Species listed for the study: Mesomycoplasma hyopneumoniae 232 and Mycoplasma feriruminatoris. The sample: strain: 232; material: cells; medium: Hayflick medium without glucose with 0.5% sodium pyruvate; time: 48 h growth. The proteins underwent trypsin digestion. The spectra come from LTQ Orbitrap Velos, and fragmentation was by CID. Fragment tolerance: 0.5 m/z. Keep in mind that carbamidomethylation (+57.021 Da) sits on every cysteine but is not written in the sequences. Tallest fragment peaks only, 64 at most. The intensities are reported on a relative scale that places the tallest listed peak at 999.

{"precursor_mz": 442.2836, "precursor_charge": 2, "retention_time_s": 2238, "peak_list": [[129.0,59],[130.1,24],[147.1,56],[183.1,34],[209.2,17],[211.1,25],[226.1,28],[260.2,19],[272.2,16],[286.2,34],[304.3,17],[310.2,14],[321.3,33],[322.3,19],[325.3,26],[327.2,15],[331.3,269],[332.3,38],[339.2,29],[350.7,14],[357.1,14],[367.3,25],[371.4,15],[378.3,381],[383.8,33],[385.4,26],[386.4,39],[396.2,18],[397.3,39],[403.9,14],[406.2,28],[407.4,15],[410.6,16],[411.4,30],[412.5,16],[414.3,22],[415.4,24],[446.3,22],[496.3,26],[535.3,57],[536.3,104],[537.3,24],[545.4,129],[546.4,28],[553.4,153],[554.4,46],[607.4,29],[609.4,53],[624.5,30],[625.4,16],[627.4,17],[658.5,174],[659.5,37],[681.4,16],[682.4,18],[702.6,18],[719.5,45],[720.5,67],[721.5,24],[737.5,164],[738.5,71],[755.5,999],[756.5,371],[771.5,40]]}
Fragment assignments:
147.1 y1
331.3 y3
446.3 y4
545.4 y5
658.5 y6
755.5 y7
378.3 y7^2+
226.1 b2
339.2 b3
553.4 b5
624.5 b6
737.5 b7
321.3 b3-H2O
535.3 b5-H2O
536.3 b5-NH3
607.4 b6-NH3
719.5 b7-H2O
720.5 b7-NH3
537.3 b5-NH3 isotope
546.4 y5 isotope
554.4 b5 isotope
625.4 b6 isotope
659.5 y6 isotope
721.5 b7-NH3 isotope
756.5 y7 isotope
Rank 1: KPIVDALK [99%]
PTMs: none | Molecular formula: C41H74N10O11 | Calculated mass: 882.5539 Da | Precursor error: -1.4 ppm | Explained intensity: 77% | Backbone bonds with an ion: 7 of 7 | Observed mass: 882.553 Da | Stretches of unproven order: none